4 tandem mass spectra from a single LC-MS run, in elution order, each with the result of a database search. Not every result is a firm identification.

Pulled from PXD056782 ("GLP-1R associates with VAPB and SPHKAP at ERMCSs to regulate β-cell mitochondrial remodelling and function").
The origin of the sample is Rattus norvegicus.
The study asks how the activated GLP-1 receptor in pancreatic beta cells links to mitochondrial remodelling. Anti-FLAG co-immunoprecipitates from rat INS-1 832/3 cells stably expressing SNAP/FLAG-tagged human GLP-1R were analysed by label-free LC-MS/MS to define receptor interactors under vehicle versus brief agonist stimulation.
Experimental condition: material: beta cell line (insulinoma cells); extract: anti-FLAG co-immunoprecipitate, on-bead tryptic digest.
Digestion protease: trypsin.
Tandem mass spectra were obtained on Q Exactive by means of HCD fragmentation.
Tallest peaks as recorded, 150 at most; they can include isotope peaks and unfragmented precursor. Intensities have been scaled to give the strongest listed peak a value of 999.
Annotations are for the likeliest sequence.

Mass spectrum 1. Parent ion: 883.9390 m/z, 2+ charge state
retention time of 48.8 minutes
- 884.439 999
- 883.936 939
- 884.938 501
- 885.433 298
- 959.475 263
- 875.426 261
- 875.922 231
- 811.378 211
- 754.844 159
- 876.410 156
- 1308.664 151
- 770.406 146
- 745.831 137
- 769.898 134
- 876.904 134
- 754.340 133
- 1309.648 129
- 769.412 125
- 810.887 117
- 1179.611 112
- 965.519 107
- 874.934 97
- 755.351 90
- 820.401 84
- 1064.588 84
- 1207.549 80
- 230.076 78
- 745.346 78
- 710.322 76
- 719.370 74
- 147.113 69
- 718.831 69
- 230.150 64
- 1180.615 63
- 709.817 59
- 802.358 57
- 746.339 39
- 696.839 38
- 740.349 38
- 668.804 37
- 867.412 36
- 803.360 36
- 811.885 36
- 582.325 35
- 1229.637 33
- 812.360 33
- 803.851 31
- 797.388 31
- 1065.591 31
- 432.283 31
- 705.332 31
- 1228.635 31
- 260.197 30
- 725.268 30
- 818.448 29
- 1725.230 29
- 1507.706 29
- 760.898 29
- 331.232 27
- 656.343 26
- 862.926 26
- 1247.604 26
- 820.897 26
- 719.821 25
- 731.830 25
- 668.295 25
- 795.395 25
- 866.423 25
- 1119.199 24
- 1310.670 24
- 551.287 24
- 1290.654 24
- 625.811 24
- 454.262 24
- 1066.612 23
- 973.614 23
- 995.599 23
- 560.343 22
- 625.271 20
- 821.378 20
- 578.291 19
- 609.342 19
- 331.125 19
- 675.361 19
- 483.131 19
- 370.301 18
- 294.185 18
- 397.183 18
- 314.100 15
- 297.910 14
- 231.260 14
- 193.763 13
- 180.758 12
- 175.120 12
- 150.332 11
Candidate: unknown

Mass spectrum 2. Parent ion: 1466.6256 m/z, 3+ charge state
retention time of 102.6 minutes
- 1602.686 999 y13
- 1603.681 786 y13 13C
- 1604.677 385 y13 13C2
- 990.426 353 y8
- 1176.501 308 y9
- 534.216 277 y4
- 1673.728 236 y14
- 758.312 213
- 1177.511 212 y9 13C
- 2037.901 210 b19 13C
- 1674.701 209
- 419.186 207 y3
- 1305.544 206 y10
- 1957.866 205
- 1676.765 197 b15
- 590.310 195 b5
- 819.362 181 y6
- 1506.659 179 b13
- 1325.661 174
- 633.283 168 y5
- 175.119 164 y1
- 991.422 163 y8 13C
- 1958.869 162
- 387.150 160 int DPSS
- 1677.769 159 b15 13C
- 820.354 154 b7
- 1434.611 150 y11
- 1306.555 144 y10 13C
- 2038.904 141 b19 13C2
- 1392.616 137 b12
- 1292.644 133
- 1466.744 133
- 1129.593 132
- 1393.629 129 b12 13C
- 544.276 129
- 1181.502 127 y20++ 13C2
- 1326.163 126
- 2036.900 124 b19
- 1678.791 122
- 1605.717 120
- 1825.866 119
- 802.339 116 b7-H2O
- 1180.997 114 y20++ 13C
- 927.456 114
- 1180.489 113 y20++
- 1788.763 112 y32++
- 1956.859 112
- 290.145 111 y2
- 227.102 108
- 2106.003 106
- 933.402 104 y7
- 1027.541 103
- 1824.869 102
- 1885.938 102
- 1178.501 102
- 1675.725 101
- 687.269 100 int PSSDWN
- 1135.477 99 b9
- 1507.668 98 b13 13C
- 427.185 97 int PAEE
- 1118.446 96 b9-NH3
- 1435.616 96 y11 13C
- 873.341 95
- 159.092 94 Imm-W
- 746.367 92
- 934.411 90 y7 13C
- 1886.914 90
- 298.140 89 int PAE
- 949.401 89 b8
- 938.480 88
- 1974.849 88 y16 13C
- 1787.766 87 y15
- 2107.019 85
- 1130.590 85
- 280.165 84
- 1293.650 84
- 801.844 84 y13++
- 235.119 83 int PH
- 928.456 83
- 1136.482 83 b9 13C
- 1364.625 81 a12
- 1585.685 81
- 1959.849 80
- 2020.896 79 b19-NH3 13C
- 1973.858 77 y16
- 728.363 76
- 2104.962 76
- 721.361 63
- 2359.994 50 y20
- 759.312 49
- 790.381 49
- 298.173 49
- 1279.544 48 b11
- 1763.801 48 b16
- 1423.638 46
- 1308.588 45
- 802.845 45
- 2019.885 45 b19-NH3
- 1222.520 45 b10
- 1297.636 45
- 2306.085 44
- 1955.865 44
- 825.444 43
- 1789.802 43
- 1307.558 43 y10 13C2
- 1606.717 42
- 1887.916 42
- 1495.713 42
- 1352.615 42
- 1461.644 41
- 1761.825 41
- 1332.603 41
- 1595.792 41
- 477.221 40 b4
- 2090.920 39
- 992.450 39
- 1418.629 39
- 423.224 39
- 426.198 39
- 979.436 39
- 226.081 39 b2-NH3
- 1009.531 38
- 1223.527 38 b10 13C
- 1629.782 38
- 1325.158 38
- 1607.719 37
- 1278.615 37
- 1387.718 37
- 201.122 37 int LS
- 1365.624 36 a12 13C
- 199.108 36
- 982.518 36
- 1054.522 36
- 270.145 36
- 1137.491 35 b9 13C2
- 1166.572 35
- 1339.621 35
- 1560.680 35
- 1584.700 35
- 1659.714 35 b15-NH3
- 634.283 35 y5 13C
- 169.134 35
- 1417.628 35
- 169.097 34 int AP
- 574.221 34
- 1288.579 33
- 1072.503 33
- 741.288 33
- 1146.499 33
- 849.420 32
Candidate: NQPHIDDEWSGLNGLSSADPSSDWNAPAEEWGNWVDEDR via the M+2 peak
Posterior probability: 98%
Formula: C189H263N53O70
Intensity explained: 62%

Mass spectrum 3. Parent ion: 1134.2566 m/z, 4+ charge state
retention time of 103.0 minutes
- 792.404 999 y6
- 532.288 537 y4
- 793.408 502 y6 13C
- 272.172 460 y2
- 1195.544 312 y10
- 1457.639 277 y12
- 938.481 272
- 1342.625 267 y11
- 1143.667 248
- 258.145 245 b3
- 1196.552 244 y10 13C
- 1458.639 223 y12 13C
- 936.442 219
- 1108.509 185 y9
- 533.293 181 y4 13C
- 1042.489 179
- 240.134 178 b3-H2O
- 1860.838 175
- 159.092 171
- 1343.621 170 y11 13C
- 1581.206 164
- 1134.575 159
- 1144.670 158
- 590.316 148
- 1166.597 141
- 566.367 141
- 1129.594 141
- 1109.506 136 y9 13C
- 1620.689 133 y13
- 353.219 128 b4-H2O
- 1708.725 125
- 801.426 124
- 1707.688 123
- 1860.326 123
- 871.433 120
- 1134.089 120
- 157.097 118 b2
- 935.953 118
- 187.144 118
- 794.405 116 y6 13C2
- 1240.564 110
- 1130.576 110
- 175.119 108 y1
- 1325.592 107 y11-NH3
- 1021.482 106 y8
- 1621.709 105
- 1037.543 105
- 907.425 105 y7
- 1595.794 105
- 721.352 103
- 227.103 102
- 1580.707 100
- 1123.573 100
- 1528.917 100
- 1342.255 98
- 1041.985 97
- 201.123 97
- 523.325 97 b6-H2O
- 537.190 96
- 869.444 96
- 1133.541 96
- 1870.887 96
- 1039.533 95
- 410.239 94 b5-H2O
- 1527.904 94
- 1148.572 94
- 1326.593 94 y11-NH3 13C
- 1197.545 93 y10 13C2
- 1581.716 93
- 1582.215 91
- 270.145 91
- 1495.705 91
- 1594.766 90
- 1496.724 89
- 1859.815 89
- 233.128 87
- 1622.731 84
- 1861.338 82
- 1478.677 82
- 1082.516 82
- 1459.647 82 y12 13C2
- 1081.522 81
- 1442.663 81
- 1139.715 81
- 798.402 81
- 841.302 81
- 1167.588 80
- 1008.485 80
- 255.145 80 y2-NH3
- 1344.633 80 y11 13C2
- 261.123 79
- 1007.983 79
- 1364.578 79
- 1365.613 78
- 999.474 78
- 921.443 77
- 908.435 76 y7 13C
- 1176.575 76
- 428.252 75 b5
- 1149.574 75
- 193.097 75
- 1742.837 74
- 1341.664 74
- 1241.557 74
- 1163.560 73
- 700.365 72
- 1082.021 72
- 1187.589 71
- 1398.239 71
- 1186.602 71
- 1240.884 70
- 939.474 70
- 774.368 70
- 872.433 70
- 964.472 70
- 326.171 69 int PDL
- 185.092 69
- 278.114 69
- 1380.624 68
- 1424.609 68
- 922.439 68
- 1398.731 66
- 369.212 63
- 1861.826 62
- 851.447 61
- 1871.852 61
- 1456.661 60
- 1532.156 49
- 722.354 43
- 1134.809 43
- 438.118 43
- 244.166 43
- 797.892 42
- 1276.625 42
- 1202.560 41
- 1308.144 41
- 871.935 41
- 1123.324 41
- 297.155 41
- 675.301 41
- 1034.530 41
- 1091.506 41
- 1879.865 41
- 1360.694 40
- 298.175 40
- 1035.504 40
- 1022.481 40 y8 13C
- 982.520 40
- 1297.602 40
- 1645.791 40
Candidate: GVTIGIMDDGIDYLHPDLAYNYNSDASYDFSSNDPYPYPR via the M+3 peak
Posterior probability: 70%
Next best: GVTIGIMDDGIDYLHPDLAYN[+0.9840]YNSDASYDFSSNDPYPYPR via the M+2 peak, probability 10%; GVTIGIMDDGIDYLHPDLAYNYN[+0.9840]SDASYDFSSNDPYPYPR via the M+2 peak, probability 10%

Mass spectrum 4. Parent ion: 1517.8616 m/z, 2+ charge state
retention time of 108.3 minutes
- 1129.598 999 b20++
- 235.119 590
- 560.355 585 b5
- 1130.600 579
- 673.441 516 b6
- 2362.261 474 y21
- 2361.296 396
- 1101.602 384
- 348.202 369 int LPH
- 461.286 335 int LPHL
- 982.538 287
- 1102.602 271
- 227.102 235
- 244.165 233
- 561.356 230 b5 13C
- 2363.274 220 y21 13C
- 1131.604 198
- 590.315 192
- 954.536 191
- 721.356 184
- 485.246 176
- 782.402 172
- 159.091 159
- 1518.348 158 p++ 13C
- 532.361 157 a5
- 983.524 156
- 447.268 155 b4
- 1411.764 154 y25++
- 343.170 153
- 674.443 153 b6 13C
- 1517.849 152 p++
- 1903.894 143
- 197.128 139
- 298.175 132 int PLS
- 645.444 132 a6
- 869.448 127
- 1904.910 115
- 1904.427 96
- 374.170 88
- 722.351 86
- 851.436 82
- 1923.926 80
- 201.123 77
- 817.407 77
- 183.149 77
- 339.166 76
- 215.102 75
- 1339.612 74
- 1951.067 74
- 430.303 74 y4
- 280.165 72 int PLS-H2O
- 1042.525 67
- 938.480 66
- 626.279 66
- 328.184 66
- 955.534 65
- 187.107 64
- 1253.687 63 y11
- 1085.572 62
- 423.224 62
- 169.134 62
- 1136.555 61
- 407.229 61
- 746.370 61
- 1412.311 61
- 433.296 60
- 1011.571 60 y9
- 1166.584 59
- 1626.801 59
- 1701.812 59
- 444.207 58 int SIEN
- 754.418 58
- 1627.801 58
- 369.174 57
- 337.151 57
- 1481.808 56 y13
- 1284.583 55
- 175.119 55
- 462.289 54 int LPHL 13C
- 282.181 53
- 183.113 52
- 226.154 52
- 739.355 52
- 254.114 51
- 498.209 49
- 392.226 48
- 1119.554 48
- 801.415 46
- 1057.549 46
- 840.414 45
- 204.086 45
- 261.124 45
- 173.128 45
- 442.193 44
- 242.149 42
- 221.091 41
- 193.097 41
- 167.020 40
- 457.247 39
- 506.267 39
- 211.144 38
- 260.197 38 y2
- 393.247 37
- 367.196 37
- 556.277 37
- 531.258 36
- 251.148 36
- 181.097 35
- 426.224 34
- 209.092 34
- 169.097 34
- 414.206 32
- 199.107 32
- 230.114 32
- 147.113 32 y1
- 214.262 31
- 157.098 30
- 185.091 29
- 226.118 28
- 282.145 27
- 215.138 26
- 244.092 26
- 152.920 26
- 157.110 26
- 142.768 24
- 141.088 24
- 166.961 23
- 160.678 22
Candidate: VLPHLIPLSIENNLN[+0.9840]LNQFSSFIAVIK
Posterior probability: 15%
Next best: VLPHLIPLSIENNLNLNQFSSFIAVIK via the M+1 peak, probability 10%